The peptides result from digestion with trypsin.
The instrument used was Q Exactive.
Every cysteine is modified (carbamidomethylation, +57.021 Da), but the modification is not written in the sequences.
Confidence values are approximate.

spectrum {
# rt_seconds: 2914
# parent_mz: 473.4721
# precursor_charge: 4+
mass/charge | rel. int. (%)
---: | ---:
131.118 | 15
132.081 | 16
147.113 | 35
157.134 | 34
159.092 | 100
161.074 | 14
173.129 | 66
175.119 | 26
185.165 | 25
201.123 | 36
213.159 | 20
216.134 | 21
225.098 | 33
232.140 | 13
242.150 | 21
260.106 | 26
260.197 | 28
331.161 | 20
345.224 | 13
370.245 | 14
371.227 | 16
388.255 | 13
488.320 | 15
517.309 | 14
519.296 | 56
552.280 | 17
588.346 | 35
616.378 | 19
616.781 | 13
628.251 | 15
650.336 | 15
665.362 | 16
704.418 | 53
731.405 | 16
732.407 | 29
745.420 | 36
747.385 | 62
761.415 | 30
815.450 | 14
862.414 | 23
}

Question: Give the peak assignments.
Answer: 147.113 is y1 | 159.092 is W immonium | 260.197 is y2 | 331.161 is int(SKD) | 370.245 is y3-H2O | 371.227 is y3-NH3 | 388.255 is y3 | 519.296 is y4 | 628.251 is b6 | 650.336 is y5 | 747.385 is y6 | 862.414 is y7

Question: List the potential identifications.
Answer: MSHSNAWSKDPMMQLK - almost certain, 99%

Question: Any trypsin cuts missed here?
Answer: Yes, 1: after K9.

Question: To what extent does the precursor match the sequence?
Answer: Calculated m/z 473.4719 implies an error of +0.3 ppm.